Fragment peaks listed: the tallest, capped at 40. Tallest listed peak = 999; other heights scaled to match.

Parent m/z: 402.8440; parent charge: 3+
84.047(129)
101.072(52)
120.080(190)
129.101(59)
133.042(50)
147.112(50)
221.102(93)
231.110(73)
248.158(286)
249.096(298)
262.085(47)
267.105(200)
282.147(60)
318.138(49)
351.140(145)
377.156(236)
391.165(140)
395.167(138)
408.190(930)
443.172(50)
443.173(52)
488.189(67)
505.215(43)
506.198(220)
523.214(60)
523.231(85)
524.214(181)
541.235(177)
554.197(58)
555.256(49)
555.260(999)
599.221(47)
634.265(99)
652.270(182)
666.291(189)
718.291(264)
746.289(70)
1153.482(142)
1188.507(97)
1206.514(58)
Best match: EHQEQFC[+57.0215]TK (0.99)
Mods: carbamidomethylation on C7
Molecular formula: C50H75N15O18S
Error: -2.8 ppm
Measured neutral mass: 1205.510 Da
Residues whose order the peaks leave open: E1-H2
Fragment annotation:
101.072,imm. Q
120.080,imm. F
129.101,y1-18
133.042,imm. C(cam)
147.112,y1
248.158,y2
249.096,b2-18
262.085,int(C[+57.0215]T)
267.105,b2
377.156,b3-18
391.165,y3-17
395.167,b3
408.190,y3
506.198,b4-18
524.214,b4
555.260,y4
634.265,b5-18
652.270,b5
666.291,y5-17
1206.514,precursor

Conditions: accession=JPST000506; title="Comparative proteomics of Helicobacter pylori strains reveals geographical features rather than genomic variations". The sample: organism: Helicobacter pylori. The digesting enzyme was trypsin.